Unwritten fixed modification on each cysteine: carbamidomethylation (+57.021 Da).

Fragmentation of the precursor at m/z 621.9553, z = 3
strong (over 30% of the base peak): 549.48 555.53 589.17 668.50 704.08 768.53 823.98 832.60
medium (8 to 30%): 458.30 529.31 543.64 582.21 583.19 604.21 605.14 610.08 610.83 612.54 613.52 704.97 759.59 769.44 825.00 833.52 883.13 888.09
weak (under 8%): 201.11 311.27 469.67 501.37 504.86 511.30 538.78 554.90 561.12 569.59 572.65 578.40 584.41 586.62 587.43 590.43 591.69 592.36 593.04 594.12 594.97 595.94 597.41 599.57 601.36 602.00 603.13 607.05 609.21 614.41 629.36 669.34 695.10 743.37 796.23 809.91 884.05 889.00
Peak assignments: 501.37 (y_4+) | 538.78 (y_11++) | 582.21 (y_12++ +S) | 610.83 (y_13++ +G) | 668.50 (y_14++ +N[Deamidated]) | 704.08 (y_15++ +A) | 768.53 (y_16++ +E) | 832.60 (y_17++ +Q) | 555.53 (y_17+++) | 883.13 (y_18++ +T) | 589.17 (y_18+++) | 201.11 (b_2+ +VT) | 458.30 (b_4+ +QE) | 529.31 (b_5+ +A) | 743.37 (y_7-NH3+) | 759.59 (y_16-H2O++) | 311.27 (b_3-H2O+) | 511.30 (b_5-H2O+) | 543.64 (b_12-H2O++)
Best hit: VTQEAN[Deamidated]GSTAGSSGDPEKK
Estimated confidence: 95%
Calculated monoisotopic mass: 1862.8494 Da
Backbone bonds with an ion: 9 of 18
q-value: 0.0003

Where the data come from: The sample originates from Magallana gigas. The sample: material: gill mitochondria; extract: phosphoprotein-enriched mitochondrial proteins. Peptides were produced with trypsin as the protease. For these spectra the fragmentation method was CID. Fragments were measured at unit resolution, so match them within 0.5 m/z.